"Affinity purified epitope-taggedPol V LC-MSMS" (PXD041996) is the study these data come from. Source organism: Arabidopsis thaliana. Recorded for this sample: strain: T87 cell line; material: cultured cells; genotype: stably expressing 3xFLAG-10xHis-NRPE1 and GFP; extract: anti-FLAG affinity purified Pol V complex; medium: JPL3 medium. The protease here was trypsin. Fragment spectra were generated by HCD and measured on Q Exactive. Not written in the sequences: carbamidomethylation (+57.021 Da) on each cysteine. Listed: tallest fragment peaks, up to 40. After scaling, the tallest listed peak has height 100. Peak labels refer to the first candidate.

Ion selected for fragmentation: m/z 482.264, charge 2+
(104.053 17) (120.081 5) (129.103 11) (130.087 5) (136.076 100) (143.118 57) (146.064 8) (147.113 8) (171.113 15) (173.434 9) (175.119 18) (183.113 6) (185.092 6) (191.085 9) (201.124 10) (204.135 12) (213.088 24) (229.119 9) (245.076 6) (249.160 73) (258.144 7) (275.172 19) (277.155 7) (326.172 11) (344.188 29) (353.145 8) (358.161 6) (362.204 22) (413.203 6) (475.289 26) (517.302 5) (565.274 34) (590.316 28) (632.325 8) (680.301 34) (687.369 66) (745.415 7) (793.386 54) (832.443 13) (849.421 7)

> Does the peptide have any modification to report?
No, none to report.

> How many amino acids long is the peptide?
A total of 9 residues.

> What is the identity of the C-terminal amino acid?
Lysine, K.

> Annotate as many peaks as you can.
147.11 is y1; 204.14 is y2; 275.17 is y3; 362.20 is y4; 475.29 is y5; 590.32 is y6; 687.37 is y7; 344.19 is y7++; 277.16 is b2; 129.10 is y1-H2O; 130.09 is y1-NH3; 258.14 is y3-NH3; 249.16 is a2; 183.11 is int(LS-H2O); 185.09 is int(PD-CO); 201.12 is int(LS); 213.09 is int(PD); 229.12 is int(DL); 326.17 is int(LPD); 413.20 is int(PDLS); 136.08 is immonium Y

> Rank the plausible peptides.
YLPDLSAGK (99%)